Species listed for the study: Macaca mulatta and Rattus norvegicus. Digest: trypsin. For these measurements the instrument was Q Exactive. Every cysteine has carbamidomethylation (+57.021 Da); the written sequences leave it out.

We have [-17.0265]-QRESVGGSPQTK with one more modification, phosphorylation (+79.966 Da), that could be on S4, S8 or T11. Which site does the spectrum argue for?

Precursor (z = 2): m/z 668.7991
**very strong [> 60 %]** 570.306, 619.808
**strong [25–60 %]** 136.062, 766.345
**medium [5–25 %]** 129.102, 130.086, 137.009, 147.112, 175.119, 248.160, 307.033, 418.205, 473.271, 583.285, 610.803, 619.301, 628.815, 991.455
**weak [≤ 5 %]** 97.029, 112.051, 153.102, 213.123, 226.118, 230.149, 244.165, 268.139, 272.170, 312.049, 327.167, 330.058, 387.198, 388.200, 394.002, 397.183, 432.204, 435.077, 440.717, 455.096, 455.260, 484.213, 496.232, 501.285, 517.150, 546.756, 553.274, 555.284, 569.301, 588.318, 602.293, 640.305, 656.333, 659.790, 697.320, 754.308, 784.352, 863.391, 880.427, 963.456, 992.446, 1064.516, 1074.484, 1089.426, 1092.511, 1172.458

The site is S8: [-17.0265]-QRESVGGS[+79.9663]PQTK. The assignment to S8 agrees with y2+ at 248.160, y4+ at 473.271 and b10+ at 1089.426, while the assignment to T11 does not. For b5+ at 583.285, b6+ at 640.305 and b7+ at 697.320, S8 gives a match and placement on S4 gives none.

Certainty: 0.99
What each peak is:
y1+: 147.112
y2+: 248.160
y4+: 473.271
y7+: 754.308
b2+: 268.139
b3+: 397.183
b4+: 484.213
b5+: 583.285
b6+: 640.305
b7+: 697.320
b10+: 1089.426
y1-H2O+: 129.102
y1-NH3+: 130.086
y2-H2O+: 230.149
y4-H2O+: 455.260
y7-H3PO4+: 656.333
b8-H3PO4+: 766.345
b9-H3PO4+: 863.391
b9-H3PO4++: 432.204
b10-H3PO4+: 991.455
b10-H3PO4++: 496.232
b11-H3PO4+: 1092.511
b11-H2O+: 1172.458
b11-H3PO4++: 546.756
a5+: 555.284
precursor-H3PO4++: 619.808
precursor-H2O++: 659.790
int PQ: 226.118
int PQT: 327.167